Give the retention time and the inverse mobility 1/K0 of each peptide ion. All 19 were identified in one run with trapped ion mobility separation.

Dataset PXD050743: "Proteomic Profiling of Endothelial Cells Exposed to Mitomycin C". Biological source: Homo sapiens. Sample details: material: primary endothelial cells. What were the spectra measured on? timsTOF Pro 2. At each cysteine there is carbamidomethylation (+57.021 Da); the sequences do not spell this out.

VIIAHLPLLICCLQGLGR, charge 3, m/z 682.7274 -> 1/K0 0.864, RT 60.8 min
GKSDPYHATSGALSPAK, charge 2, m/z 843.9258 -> 1/K0 1.078, RT 11.3 min
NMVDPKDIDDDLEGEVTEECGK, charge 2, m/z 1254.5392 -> 1/K0 1.273, RT 37.4 min
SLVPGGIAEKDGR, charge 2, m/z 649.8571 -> 1/K0 1.016, RT 18.5 min
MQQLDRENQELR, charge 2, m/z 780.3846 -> 1/K0 1.047, RT 12.0 min
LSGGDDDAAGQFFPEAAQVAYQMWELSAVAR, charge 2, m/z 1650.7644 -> 1/K0 1.447, RT 63.8 min
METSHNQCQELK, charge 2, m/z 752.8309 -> 1/K0 1.017, RT 7.1 min
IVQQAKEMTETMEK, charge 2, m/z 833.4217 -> 1/K0 1.073, RT 9.2 min
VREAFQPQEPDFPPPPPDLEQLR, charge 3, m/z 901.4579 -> 1/K0 0.968, RT 47.7 min
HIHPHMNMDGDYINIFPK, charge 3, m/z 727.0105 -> 1/K0 0.962, RT 36.5 min
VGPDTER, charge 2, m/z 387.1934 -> 1/K0 0.737, RT 6.5 min
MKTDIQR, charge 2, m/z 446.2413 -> 1/K0 0.805, RT 7.0 min
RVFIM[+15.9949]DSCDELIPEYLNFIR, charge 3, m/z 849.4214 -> 1/K0 1.084, RT 59.5 min
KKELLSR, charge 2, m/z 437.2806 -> 1/K0 0.795, RT 5.6 min
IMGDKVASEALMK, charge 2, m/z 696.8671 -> 1/K0 1.049, RT 23.6 min
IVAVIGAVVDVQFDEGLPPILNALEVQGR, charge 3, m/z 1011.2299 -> 1/K0 1.120, RT 64.0 min
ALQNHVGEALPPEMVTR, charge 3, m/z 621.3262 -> 1/K0 0.822, RT 28.6 min
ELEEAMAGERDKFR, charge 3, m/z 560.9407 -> 1/K0 0.836, RT 17.4 min
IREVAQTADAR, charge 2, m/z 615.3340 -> 1/K0 0.934, RT 7.8 min